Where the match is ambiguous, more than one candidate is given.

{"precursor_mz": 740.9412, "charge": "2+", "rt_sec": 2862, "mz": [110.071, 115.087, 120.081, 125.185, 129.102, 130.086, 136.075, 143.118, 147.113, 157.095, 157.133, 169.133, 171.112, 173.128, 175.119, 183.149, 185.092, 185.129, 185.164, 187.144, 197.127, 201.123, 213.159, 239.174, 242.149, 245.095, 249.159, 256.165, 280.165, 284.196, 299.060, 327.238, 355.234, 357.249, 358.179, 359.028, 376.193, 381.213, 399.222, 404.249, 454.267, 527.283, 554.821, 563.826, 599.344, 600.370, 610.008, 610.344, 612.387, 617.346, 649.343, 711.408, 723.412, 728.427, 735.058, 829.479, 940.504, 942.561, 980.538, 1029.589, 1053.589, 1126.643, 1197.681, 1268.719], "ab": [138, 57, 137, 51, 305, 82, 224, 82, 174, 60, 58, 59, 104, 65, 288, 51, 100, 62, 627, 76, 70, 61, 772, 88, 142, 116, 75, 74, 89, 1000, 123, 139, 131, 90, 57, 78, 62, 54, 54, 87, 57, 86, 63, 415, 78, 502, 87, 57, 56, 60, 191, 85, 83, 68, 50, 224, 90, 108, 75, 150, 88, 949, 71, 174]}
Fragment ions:
| m/z | ion |
|---|---|
| 129.10 | y1-H2O |
| 130.09 | y1-NH3 |
| 143.12 | internal VA-CO |
| 147.11 | y1 |
| 157.10 | internal PS-CO |
| 169.13 | internal PV-CO |
| 171.11 | internal VA |
| 173.13 | internal SL-CO |
| 185.09 | internal PS |
| 185.16 | a2 |
| 197.13 | internal PV |
| 201.12 | internal SL |
| 213.16 | b2 |
| 242.15 | internal VAA |
| 284.20 | b3 |
| 327.24 | a4 |
| 355.23 | b4 |
| 399.22 | internal PSLT |
| 404.25 | y4 |
| 454.27 | internal PVSAV |
| 527.28 | internal PSLTQ |
| 554.82 | y11-H2O 2+ |
| 563.83 | y11 2+ |
| 599.34 | y12 2+ |
| 600.37 | y6 |
| 711.41 | y7-NH3 |
| 728.43 | y7 |
| 829.48 | y8 |
| 942.56 | y9 |
| 1029.59 | y10 |
| 1126.64 | y11 |
| 1197.68 | y12 |
| 1268.72 | y13 |
Sequences that fit: {"LVAAPSLTQPVSAVK": "99%"}
Molecular formula: C67H117N17O20; Calculated monoisotopic mass: 1479.8661 Da; Mass error: +1.2 ppm; Explained intensity: 71%; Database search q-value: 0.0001; Source protein: glucose-6-phosphate isomerase (Moth_0508, Q2RL51); Position in protein: 211-225; Organism: Moorella thermoacetica; Stretches of unproven order: L1-V2, P10-V11, S12-V14

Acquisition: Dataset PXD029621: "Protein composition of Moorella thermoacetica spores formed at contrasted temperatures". The origin of the sample is Moorella thermoacetica ATCC 39073. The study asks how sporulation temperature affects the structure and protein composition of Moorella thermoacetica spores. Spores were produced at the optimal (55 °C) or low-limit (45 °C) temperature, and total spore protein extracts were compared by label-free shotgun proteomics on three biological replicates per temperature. The sample: strain: ATCC 39073; material: spores; treatment: sporulation at 55 °C; medium: meat liver agar; extract: total spore protein extract. Cleavage enzyme: trypsin. Instrument: Exactive Plus (fragmentation by HCD).